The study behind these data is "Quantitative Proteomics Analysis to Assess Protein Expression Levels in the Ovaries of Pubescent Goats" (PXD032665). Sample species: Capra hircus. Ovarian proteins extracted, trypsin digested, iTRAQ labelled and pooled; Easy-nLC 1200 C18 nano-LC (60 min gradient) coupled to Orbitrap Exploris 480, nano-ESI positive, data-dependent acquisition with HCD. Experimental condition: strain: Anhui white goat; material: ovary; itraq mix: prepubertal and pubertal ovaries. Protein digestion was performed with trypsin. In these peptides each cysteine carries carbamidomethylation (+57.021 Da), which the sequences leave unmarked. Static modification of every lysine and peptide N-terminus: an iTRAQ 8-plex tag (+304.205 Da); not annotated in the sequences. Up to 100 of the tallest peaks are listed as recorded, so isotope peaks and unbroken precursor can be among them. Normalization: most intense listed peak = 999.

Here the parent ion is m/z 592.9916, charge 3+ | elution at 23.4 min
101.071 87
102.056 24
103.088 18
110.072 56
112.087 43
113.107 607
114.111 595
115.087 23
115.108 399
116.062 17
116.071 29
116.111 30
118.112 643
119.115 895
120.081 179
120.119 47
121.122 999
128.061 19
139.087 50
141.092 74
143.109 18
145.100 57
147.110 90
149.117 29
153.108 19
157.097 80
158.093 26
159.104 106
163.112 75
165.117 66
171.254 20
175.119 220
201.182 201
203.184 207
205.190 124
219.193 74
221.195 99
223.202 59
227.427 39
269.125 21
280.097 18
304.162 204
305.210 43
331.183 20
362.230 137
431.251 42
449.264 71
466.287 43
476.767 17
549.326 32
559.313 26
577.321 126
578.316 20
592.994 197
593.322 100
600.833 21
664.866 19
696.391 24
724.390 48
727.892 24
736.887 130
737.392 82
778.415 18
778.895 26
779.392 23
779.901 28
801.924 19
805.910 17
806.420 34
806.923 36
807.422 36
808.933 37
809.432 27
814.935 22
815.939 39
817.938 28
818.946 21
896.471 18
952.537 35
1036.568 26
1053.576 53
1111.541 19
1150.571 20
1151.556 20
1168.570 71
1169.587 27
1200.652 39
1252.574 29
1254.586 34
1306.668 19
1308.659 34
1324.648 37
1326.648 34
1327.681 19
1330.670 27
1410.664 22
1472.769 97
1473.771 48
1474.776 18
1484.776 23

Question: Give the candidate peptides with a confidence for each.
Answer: GSQFTSKEER
How sure: 99%
Lower-ranked matches: n/a

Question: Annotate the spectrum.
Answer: 175.119 -> y(1); 304.162 -> y(2); 952.537 -> y(5); 476.767 -> y(5)++; 1053.576 -> y(6); 1200.652 -> y(7); 600.833 -> y(7)++; 664.866 -> y(8)++; 362.230 -> b(1); 449.264 -> b(2); 577.321 -> b(3); 724.390 -> b(4); 801.924 -> b(9)++; 158.093 -> y(1)-NH3; 1036.568 -> y(6)-NH3; 431.251 -> b(2)-H2O; 559.313 -> b(3)-H2O; 549.326 -> a(3); 696.391 -> a(4); 592.994 -> parent+++; 101.071 -> immonium Q; 102.056 -> immonium E; 112.087 -> immonium R-NH3; 305.210 -> intact tag; 113.107 -> reporter ion; 114.111 -> reporter ion; 115.108 -> reporter ion; 116.111 -> reporter ion; 118.112 -> reporter ion; 119.115 -> reporter ion; 120.119 -> reporter ion; 121.122 -> reporter ion

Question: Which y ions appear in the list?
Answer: y1, y2, y5, y6, y7 and y8.

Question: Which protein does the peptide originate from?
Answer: Structural maintenance of chromosomes protein (SMC3, A0A452E836), residues 382 to 391; number of other genes with the same peptide: 4.